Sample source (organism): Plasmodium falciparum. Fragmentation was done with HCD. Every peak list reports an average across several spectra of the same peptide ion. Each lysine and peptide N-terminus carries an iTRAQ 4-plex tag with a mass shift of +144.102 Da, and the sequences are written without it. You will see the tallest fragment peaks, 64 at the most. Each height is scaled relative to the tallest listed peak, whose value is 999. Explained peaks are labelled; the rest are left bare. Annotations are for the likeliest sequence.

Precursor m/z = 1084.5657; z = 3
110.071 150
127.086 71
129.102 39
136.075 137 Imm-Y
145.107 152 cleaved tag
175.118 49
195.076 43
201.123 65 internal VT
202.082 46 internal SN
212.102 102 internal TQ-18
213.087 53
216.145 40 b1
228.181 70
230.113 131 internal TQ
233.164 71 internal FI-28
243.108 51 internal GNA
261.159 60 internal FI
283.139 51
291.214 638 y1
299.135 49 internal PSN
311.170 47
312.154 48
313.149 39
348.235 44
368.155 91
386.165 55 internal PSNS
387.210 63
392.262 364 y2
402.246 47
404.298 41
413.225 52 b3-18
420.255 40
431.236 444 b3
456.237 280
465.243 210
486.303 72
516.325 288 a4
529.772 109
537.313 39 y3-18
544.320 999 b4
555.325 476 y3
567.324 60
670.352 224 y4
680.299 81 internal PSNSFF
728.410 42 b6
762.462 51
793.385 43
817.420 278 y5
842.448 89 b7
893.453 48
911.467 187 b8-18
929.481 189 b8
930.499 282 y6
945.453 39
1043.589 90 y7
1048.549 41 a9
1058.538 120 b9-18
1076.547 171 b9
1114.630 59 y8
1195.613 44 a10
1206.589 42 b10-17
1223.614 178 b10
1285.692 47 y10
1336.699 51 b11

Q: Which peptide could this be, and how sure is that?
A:
#1 ATNLPSNSFFIVTQTSNGNALLFDYTK | firm, 99%

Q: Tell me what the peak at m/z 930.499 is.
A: The peak at m/z 930.499 is assigned to y6, which represents the last 6 residues (LFDYTK), charge 1+.

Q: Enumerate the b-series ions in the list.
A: b1, b3, b4, b6, b7, b8, b9, b10 and b11.